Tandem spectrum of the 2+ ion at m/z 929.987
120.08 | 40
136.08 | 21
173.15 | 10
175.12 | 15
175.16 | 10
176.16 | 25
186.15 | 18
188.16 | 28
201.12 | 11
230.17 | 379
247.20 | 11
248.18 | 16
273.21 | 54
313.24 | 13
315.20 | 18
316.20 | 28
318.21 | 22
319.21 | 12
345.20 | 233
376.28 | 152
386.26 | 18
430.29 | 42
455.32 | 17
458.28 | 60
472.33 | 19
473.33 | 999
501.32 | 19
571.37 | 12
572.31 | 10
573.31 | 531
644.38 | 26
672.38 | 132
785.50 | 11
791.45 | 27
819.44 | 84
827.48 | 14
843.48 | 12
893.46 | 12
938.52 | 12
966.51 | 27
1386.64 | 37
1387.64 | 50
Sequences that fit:
#1 [+229.1629]-DLDVFFSW[+31.9898]DPK[+229.1629] (prob. 0.85)
Chemical formula: C82[13C]8H129N15[15N]2O25
Intensity explained: 87%
Bonds covered: 8 of 10
From protein: N-alpha-acetyltransferase 25, NatB auxiliary subunit (Naa25, Q8BWZ3)
Organism: Mus musculus
Precursor neutral mass: 1857.959 Da
Peak labels: 473.33 = y2; 573.31 = b3; 230.17 = tag ion; 345.20 = b1; 376.28 = y1; 672.38 = b4; 819.44 = b5; 458.28 = b2; 1387.64 = b9 M+1; 430.29 = a2; 120.08 = imm F; 1386.64 = b9; 791.45 = a5; 966.51 = b6; 644.38 = a4; 455.32 = y2-H2O; 938.52 = a6; 893.46 = y5

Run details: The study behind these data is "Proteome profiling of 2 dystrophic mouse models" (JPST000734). Organism: Mus musculus. Recorded for this sample: strain: C57BL/6 background; material: tibialis anterior muscle; health: mixed: healthy and Duchenne muscular dystrophy models; time: 16 weeks of age; multiplexed genotypes: wild type, mdx, mdx52 (3 mice each); fraction: IEF fraction 12. Enzyme: trypsin. Fragmentation by HCD; spectra measured on Q Exactive.